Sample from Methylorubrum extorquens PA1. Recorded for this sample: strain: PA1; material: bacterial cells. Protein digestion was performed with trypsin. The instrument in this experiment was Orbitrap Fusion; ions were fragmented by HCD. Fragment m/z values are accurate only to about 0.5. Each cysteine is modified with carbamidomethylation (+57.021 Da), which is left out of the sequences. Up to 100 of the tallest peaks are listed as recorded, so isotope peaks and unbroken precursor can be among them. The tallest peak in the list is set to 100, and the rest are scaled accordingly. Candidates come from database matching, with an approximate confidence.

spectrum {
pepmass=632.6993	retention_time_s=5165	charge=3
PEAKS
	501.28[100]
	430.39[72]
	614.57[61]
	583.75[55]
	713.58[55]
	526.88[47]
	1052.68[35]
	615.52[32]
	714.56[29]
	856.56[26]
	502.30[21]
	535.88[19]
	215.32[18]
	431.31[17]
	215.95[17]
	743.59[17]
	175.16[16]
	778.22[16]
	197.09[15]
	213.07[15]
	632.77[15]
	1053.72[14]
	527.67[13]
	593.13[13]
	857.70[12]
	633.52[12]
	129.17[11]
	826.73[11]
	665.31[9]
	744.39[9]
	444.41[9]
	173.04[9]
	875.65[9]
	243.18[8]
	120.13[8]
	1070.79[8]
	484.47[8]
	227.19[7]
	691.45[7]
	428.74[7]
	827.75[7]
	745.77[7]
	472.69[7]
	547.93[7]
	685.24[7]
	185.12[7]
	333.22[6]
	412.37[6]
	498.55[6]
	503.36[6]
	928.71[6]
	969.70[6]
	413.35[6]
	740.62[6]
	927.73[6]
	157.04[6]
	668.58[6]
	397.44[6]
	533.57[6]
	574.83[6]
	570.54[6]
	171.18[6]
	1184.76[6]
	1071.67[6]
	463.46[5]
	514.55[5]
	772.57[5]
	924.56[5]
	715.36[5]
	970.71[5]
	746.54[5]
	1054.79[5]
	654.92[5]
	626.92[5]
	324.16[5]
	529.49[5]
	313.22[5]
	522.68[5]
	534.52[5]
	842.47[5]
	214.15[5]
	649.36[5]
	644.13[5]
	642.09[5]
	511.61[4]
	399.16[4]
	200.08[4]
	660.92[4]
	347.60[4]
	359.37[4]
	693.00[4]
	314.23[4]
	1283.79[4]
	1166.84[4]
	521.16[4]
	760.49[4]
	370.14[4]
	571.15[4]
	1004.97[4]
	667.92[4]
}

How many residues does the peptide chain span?
Length: 18 residues.

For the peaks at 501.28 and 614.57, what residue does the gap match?
The two peaks differ by 113.29; this matches leucine or isoleucine (L/I), residue mass 113.08.

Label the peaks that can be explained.
y1 +R at 175.16, y3 +SA at 333.22, y4 +P at 430.39, y4^2 at 215.95, y5 +A at 501.28, y6 +L at 614.57, y7 +V at 713.58, y8 +I at 826.73, y9 +T at 927.73, y10^2 +L at 521.16, b7 at 743.59, b8 +I at 856.56, b9 +L at 969.70, b10 +T at 1070.79, b10^2 at 535.88, y4-H2O at 412.37, y17-H2O^2 at 875.65, b10-H2O at 1052.68, b10-H2O^2 at 526.88, b11-H2O^2 at 583.75, y4 iso1 at 431.31, y5 iso1 at 502.30, y6 iso1 at 615.52, y7 iso1 at 714.56, y8 iso1 at 827.75, b8 iso1 at 857.70, b10-H2O iso1 at 1053.72, b10 iso1 at 1071.67

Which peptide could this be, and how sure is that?
KAVDEAEILTIVLAPSAR 99%

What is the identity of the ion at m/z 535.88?
Identity of m/z 535.88: b10^2 - the first 10 residues (KAVDEAEILT), charge 2+.